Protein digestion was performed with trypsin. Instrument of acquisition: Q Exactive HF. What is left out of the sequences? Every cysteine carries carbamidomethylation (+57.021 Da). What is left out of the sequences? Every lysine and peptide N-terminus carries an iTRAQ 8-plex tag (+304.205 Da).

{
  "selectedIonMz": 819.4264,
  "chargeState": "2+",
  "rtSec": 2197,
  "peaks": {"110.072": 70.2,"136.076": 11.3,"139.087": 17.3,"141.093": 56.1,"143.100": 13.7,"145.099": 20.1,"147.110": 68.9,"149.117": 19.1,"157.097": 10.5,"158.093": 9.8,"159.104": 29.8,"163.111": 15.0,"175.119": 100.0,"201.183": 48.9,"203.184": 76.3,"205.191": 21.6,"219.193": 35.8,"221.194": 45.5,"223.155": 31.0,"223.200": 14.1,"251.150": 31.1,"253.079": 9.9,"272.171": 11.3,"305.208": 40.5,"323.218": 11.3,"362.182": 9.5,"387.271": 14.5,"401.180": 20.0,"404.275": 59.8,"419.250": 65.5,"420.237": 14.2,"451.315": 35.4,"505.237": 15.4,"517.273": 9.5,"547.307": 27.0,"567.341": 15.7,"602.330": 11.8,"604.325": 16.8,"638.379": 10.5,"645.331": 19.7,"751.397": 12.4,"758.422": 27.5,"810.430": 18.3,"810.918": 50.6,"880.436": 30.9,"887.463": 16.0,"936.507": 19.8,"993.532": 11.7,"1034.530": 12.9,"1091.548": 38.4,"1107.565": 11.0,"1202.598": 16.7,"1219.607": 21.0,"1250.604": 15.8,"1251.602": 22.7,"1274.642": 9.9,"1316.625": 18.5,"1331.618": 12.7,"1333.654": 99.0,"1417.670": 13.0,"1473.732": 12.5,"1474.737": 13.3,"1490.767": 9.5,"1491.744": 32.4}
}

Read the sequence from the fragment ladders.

The precursor, m/z 819.4264 with charge state 2+, has neutral mass 1636.838 Da.

Reading the y ions from the C-terminus, with water plus a proton (19.018) as the start:
y1 175.119: +156.101 = R
y 645.331: +470.212 = a gap, not read here
y 758.422: +113.091 = L/I
y 887.463: +129.041 = E
y 1034.530: +147.067 = F
y 1091.548: +57.018 = G
y 1219.607: +128.059 = Q
From the final y ion to the whole peptide (MH+): 418.24 = N with the terminal +304.21

b fragments, read from the N-terminus, starting with one proton (1.007):
b1 419.250: +418.243 = N with the terminal +304.21
b2 547.307: +128.057 = Q
b3 604.325: +57.018 = G
b4 751.397: +147.072 = F
b5 880.436: +129.039 = E
b6 993.532: +113.096 = L/I
b7 1107.565: +114.033 = N

Across the two ladders, b 1107.565 to the complement of y 175.119: 356.17 = a gap, not read here

So far the sequence reads NQGFELN<356.17>R, with masses in place of the unread parts. I and L are not distinguished.

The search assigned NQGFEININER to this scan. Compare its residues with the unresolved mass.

The gap of 356.17 is INE, calculated 356.170.
The whole peptide comes to 1636.848 Da, against 1636.838 measured.

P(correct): 99%
What each peak is:
mz,ion
158.093,y1-NH3
175.119,y1
401.180,y3-NH3
419.250,b1
547.307,b2
604.325,b3
645.331,y5
751.397,b4
758.422,y6
810.430,parent-H2O^2
810.918,parent-NH3^2
880.436,b5
887.463,y7
993.532,b6
1034.530,y8
1091.548,y9
1107.565,b7
1202.598,y10-NH3
1219.607,y10